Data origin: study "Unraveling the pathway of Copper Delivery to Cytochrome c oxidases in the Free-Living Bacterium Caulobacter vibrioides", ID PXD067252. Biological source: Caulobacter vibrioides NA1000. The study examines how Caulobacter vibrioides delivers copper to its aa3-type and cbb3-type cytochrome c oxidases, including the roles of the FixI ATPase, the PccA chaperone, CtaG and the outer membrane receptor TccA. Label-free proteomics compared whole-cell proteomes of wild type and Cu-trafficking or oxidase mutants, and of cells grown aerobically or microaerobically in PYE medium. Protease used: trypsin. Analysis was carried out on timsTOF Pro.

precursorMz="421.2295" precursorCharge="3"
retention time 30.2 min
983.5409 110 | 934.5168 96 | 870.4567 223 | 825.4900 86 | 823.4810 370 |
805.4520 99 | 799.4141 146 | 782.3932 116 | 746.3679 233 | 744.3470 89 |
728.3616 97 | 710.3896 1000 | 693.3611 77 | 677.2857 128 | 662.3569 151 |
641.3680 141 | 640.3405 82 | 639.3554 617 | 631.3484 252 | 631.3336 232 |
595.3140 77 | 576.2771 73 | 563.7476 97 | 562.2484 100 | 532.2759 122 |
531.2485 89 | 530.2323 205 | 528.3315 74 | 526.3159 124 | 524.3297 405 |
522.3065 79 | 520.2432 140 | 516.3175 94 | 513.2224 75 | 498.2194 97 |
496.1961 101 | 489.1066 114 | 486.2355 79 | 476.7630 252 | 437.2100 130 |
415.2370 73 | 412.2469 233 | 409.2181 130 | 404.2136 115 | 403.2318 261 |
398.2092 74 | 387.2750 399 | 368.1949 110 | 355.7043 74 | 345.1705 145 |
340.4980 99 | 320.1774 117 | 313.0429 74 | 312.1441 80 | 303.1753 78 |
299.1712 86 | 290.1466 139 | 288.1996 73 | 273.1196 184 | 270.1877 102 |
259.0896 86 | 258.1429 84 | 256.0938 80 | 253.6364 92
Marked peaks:
m/z 403.2318: y3
m/z 746.3679: b7
m/z 631.3336: b6
m/z 273.1196: y2-NH3
m/z 290.1466: y2
m/z 404.2136: b4
m/z 728.3616: b7-H2O
m/z 516.3175: y4
m/z 299.1712: b3-H2O
Proposed sequence: SKTSINDLLRD
How sure: highly likely
Runners-up: none found
Mods: none
Molecular formula: C52H92N16O20
Calculated monoisotopic mass: 1260.6674 Da
Intensity explained: 15%
Protein match: 2,3,4,5-tetrahydropyridine-2,6-dicarboxylate N-succinyltransferase (dapD, Q9ABE7)
Location: 266-276
Observed mass: 1260.667 Da
Residues the ladder does not order: S1-S4, I5-N6, R10-D11